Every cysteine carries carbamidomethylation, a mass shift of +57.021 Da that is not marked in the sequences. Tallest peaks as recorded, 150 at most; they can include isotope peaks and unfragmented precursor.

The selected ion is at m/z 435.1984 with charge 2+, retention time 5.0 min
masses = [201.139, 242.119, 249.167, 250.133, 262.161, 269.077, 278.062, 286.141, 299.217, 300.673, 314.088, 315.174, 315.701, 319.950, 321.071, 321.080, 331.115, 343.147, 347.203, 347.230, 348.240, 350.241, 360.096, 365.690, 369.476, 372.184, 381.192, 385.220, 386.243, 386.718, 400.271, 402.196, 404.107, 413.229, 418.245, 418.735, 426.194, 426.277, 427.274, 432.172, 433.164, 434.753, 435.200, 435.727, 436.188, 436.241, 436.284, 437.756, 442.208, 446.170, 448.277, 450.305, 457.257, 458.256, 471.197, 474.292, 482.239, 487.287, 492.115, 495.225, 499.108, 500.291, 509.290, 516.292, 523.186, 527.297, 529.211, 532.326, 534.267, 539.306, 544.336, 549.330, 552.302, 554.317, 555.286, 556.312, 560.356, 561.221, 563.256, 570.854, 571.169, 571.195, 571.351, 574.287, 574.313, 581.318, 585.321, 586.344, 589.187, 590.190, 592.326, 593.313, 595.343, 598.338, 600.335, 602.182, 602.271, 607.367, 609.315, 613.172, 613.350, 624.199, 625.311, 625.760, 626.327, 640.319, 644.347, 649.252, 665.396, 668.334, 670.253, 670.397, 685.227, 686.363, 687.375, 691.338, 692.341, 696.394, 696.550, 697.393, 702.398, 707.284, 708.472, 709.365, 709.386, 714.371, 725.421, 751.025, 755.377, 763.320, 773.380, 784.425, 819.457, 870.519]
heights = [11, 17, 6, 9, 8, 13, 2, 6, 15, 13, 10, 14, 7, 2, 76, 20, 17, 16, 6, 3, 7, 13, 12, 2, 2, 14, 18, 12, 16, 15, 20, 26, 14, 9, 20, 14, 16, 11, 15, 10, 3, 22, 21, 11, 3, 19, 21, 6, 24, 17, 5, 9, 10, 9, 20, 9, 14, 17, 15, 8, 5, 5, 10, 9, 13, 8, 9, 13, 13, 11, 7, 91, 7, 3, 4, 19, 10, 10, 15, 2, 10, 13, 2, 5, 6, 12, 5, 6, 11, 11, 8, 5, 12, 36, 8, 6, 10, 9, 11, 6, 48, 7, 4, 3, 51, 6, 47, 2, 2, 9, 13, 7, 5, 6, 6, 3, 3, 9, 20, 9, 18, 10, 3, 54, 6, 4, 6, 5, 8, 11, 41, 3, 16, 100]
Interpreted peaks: y5 549.33 | b2 321.07 | y6 709.37 | precursor-H2O^2 426.19 | b3-H2O 404.11 | y4 448.28 | y6-H2O 691.34 | y3 347.23 | y6-H2O iso1 692.34
Interpretation: CCTTTVK
Estimated confidence: 70%
Other contenders: other, 30%
Measured neutral mass: 868.382 Da

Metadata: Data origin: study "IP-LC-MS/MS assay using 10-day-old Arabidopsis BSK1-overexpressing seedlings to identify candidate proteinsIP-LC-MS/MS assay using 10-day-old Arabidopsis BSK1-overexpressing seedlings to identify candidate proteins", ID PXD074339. Sample species: Arabidopsis thaliana. Conditions of this sample: material: seedlings; time: 10 days; extract: anti-GFP immunoprecipitation. Proteolysis: trypsin. Data were collected with CID fragmentation on timsTOF Pro.